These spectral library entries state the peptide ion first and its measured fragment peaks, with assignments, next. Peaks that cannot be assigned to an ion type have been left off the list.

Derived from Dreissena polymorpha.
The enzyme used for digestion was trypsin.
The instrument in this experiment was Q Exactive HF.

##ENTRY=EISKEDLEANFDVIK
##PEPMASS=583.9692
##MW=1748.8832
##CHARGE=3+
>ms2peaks
> 935.48|17 [y8]
> 926.45|5 [b8-H2O]
> 918.46|6 [y8-NH3]
> 917.47|12 [y8-H2O]
> 806.45|58 [y7]
> 797.40|33 [b7-H2O]
> 789.41|6 [y7-NH3]
> 735.40|37 [y6]
> 718.38|15 [y6-NH3]
> 702.33|21 [b6]
> 684.32|100 [b6-H2O]
> 621.36|36 [y5]
> 569.29|21 [b5-H2O]
> 486.26|10 [internal KEDL]
> 476.21|22 [internal NFDV]
> 474.29|30 [y4]
> 468.24|4 [y8^2]
> 460.21|22 [internal SKED]
> 448.18|19 [internal ANFD]
> 440.25|11 [b4-H2O]
> 377.15|33 [internal NFD]
> 373.17|11 [internal KED]
> 362.17|19 [internal FDV]
> 359.27|26 [y3]
> 358.16|5 [internal EDL]
> 312.16|6 [b3-H2O]
> 263.10|10 [internal FD]
> 262.12|26 [internal NF]
> 260.20|46 [y2]
> 243.13|11 [b2]
> 234.12|6 [internal NF-CO]
> 225.12|14 [b2-H2O]
> 216.13|35 [internal SK]
> 215.14|82 [a2]
> 215.10|5 [internal DV]
> 201.12|5 [internal IS]
> 187.11|4 [internal DV-CO]
> 186.09|19 [internal AN]
> 147.11|45 [y1]
> 130.09|24 [y1-NH3]
> 129.10|75 [y1-H2O]
$$$$
Certainty: 99%

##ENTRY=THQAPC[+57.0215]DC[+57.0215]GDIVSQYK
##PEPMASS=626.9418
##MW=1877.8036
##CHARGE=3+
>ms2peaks
> 1142.41|43 [b10]
> 909.47|17 [y8]
> 705.19|18 [internal PC[+57.0215]DC[+57.0215]GD]
> 624.33|64 [y5]
> 525.26|92 [y4]
> 438.21|100 [b4]
> 373.12|25 [internal PC[+57.0215]D]
> 367.17|49 [b3]
> 310.17|41 [y2]
> 239.11|64 [b2]
> 216.10|21 [internal SQ]
> 147.11|23 [y1]
> 136.08|66 [immonium Y]
> 133.04|36 [immonium C(cam)]
> 130.09|12 [y1-NH3]
$$$$
Certainty: 99%

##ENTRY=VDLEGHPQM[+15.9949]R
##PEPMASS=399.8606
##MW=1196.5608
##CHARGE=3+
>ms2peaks
> 741.34|9 [y6]
> 677.35|24 [y6-CH4SO]
> 620.32|8 [y5-CH4SO]
> 549.75|4 [y9^2]
> 547.27|57 [y4]
> 517.75|9 [y9-CH4SO^2]
> 492.24|6 [y8^2]
> 483.27|100 [y4-CH4SO]
> 460.24|7 [y8-CH4SO^2]
> 435.70|7 [y7^2]
> 426.69|3 [y7-H2O^2]
> 403.70|7 [y7-CH4SO^2]
> 371.18|2 [y6^2]
> 342.66|7 [y5^2]
> 339.18|8 [y6-CH4SO^2]
> 324.13|9 [internal EGH]
> 322.15|2 [y2]
> 310.67|4 [y5-CH4SO^2]
> 306.12|8 [internal EGH-H2O]
> 215.10|15 [b2]
> 187.11|22 [a2]
> 175.12|22 [y1]
> 112.09|3 [immonium R-NH3]
> 110.07|53 [immonium H]
> 102.06|3 [immonium E]
> 86.10|37 [immonium L/I]
> 84.04|3 [immonium E-H2O]
$$$$
Certainty: 99%

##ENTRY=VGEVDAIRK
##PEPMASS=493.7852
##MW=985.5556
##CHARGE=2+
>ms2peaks
> 887.50|35 [y8]
> 869.48|2 [y8-H2O]
> 830.47|12 [y7]
> 701.43|33 [y6]
> 602.36|50 [y5]
> 585.34|2 [y5-NH3]
> 487.33|28 [y4]
> 484.78|2 [precursor-H2O^2]
> 444.25|16 [y8^2]
> 416.30|5 [y3]
> 406.73|15 [y7-H2O^2]
> 351.22|11 [y6^2]
> 303.21|8 [y2]
> 286.19|2 [y2-NH3]
> 286.14|36 [b3]
> 258.14|3 [a3]
> 187.07|18 [internal GE]
> 159.08|3 [internal GE-CO]
> 157.10|40 [b2]
> 147.11|6 [y1]
> 130.09|3 [y1-NH3]
> 129.10|22 [a2]
> 102.06|20 [immonium E]
> 86.10|15 [immonium L/I]
> 84.08|9 [immonium K-NH3]
> 84.04|3 [immonium E-H2O]
> 72.08|100 [immonium V]
$$$$
Certainty: 99%

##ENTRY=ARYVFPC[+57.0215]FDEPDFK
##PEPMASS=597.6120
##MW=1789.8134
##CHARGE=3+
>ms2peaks
> 897.40|21 [y7]
> 894.44|13 [b7]
> 750.33|18 [y6]
> 637.35|100 [b5]
> 635.31|5 [y5]
> 617.29|18 [y5-H2O]
> 609.35|47 [a5]
> 506.26|47 [y4]
> 490.28|46 [b4]
> 462.28|25 [a4]
> 409.21|4 [y3]
> 391.21|15 [b3]
> 374.18|8 [b3-NH3]
> 363.21|4 [a3]
> 294.18|44 [y2]
> 258.09|8 [internal PC[+57.0215]]
> 245.13|6 [internal FP]
> 230.10|16 [internal PC[+57.0215]-CO]
> 228.15|13 [b2]
> 217.14|8 [internal FP-CO]
> 213.09|19 [internal PD]
> 211.12|13 [b2-NH3]
> 147.11|19 [y1]
> 136.08|36 [immonium Y]
> 133.04|4 [immonium C(cam)]
> 130.09|5 [y1-NH3]
> 129.10|40 [y1-H2O]
$$$$
Certainty: 99%